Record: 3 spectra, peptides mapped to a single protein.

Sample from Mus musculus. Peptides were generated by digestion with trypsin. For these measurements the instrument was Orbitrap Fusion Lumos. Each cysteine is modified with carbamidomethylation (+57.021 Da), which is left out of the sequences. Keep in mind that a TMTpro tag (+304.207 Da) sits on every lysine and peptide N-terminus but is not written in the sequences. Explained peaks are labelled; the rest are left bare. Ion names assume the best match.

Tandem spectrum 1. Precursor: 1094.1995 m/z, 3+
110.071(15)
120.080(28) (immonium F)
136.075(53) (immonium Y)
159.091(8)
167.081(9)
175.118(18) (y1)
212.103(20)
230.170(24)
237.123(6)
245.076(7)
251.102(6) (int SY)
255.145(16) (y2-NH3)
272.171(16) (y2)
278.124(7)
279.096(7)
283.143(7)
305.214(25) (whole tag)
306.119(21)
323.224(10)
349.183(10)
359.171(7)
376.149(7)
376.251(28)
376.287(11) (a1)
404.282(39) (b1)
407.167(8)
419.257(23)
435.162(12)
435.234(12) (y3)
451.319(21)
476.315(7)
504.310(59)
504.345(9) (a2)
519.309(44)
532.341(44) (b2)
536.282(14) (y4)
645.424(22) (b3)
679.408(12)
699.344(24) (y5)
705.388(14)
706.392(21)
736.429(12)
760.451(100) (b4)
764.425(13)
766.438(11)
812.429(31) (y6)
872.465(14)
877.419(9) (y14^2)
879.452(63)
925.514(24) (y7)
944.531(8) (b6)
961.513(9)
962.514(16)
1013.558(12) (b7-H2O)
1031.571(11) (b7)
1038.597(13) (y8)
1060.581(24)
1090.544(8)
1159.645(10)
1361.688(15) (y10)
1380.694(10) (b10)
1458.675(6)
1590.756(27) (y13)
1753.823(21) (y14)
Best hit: VQIDPSSYGEFYGGDCYIILYTYPR - 99%

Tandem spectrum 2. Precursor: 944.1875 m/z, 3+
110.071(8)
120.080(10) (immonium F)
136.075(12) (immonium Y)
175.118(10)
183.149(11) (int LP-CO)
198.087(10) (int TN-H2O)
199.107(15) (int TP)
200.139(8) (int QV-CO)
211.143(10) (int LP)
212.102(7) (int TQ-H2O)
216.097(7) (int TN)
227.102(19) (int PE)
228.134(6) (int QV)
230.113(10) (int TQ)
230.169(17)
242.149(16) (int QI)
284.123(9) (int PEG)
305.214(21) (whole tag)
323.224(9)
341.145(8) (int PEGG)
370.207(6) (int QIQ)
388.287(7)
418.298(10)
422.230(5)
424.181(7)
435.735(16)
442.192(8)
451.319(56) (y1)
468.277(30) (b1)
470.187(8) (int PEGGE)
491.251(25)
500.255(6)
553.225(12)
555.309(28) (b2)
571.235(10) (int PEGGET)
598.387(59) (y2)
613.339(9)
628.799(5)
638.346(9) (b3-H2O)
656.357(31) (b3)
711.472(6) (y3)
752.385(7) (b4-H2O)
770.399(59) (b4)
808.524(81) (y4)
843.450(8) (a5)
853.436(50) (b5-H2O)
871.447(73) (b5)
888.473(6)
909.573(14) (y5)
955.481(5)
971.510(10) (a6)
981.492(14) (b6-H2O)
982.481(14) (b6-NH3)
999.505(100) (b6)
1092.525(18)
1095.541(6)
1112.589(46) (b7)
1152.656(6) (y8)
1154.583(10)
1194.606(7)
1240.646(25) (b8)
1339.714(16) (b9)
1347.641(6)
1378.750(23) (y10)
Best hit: YSTNTQIQVLPEGGETPIFK - 99%

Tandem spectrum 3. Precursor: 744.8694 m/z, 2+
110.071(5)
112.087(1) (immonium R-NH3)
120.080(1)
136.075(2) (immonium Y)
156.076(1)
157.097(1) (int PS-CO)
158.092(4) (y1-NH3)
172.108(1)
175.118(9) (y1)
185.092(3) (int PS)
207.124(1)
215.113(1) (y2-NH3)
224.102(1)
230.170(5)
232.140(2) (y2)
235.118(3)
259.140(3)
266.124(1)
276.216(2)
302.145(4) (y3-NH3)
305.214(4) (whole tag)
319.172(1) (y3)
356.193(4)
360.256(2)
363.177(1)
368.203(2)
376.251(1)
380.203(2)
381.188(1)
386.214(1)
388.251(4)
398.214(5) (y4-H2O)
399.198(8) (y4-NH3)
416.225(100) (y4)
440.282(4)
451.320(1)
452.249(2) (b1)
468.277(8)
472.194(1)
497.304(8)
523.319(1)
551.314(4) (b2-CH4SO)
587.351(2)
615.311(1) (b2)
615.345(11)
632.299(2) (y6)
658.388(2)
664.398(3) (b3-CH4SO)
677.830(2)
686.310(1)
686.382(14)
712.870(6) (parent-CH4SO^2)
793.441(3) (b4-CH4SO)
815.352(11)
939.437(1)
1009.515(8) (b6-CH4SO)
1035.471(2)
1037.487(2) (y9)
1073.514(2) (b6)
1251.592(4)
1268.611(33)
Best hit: M(ox)YLETDPSGR - 99%

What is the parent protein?
Scinderin (Scin, Q60604).

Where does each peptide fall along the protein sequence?
YSTNTQIQVLPEGGETPIFK (322-341), VQIDPSSYGEFYGGDCYIILYTYPR (409-433), MYLETDPSGR (676-685).

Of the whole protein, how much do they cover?
In residues: 55 of 715, or 8%.